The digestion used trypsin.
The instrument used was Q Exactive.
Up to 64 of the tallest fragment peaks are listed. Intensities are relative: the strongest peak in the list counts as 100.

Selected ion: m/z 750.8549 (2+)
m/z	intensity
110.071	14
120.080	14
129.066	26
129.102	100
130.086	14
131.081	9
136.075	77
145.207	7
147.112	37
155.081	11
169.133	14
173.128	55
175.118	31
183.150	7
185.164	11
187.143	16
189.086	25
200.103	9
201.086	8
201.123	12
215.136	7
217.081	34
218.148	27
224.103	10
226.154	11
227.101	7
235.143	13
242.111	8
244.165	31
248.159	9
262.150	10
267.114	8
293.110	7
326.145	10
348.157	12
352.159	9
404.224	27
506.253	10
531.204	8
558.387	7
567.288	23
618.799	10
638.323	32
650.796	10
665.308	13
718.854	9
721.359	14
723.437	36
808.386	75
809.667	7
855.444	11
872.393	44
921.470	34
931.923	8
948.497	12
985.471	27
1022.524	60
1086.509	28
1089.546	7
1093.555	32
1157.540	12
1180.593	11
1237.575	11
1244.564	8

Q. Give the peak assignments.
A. 175.118 y1 | 262.150 y2 | 404.224 y4 | 567.288 y5 | 638.323 y6 | 872.393 y8 | 985.471 y9 | 1086.509 y10 | 1157.540 y11 | 129.066 b2 | 200.103 b3 | 721.359 y7-CH4SO | 808.386 y8-CH4SO | 921.470 y9-CH4SO | 1022.524 y10-CH4SO | 1093.555 y11-CH4SO | 1180.593 y12-CH4SO | 326.145 b5-H2O | 718.854 precursor-CH4SO 2+ | 348.157 internal-LSM[+15.9949] | 136.075 imm. Y

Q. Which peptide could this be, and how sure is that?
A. AGAGSATLSM[+15.9949]AYAASR (90%)

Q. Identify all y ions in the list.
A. y1, y2, y4, y5, y6, y8, y9, y10 and y11.

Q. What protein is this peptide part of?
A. Malate dehydrogenase (MEDL_62809, A0A8S3V8F3), residues 228 to 243.

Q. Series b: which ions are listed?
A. b2 and b3.